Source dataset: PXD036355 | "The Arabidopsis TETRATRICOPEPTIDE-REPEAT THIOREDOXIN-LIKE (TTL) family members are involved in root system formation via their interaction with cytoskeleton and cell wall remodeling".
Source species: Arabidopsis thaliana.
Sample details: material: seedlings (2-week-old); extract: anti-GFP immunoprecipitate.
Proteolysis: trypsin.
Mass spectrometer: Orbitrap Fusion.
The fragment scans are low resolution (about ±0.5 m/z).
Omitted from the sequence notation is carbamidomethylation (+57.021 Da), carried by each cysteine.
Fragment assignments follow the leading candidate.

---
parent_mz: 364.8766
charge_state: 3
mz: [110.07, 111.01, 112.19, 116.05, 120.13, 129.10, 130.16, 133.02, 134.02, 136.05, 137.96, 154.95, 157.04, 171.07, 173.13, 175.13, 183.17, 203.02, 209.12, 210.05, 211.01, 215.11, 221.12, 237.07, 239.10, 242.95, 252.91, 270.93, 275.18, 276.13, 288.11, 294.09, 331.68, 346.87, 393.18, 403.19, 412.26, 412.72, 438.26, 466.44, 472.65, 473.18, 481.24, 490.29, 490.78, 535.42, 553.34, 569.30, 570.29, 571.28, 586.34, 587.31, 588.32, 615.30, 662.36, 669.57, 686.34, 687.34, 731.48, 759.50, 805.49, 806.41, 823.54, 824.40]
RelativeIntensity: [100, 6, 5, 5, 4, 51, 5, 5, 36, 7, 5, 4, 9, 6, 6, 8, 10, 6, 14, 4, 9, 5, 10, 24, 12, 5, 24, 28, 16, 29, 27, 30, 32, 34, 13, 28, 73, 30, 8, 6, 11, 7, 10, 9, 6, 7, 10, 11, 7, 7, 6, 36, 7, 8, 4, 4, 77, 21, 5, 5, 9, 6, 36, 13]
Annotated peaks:
134.02,y1
221.12,y2
587.31,y5
294.09,y5++
686.34,y6
823.54,y7
412.26,y7++
490.29,y9++
171.07,b2
662.36,b6
331.68,b6++
759.50,b7
116.05,y1-H2O
203.02,y2-H2O
110.07,immonium H
588.32,y5 isotope
687.34,y6 isotope
824.40,y7 isotope
Proposed peptides:
#1 IGVHVRPLSN[+0.9840] - 0.99
Error: -0.7 ppm; Intensity explained: 48%; Neutral mass: 1091.608 Da; Residues the ladder does not order: none